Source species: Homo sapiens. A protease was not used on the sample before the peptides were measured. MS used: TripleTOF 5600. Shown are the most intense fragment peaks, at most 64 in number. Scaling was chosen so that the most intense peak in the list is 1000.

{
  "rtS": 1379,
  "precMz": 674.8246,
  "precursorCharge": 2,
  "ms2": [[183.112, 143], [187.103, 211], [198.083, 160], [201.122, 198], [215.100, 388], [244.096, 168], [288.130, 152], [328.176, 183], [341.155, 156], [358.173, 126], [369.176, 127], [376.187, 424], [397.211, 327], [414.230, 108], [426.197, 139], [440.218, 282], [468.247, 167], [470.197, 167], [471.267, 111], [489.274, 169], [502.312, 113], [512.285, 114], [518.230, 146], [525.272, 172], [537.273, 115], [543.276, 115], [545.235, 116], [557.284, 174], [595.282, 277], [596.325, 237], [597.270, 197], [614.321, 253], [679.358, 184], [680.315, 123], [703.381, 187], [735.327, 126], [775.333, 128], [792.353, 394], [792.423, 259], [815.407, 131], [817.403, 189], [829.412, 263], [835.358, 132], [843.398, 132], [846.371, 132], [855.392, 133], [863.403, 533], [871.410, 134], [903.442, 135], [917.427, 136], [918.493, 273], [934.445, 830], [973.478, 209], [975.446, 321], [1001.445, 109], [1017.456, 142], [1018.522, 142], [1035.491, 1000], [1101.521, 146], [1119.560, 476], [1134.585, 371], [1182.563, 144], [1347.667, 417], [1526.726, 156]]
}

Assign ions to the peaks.
376.187 y3 +KDN; 489.274 y4 +L; 735.327 y6 +DM; 792.353 y7 +G; 863.403 y8 +A; 934.445 y9 +A; 1035.491 y10 +T; 518.230 y10(2+); 1134.585 y11 +V; 215.100 b2 +DV; 557.284 b6; 614.321 b7 +G; 973.478 b10 +DML; 1101.521 b11 +K; 358.173 y3-H2O; 471.267 y4-H2O; 775.333 y7-NH3; 846.371 y8-NH3; 917.427 y9-NH3; 1017.456 y10-H2O; 397.211 b4-H2O; 468.247 b5-H2O; 596.325 b7-H2O; 187.103 a2; 183.112 internal VT-H2O; 201.122 internal VT; 244.096 internal AGD

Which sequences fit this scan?
DVVTAAGDMLKDN (confidence 0.99)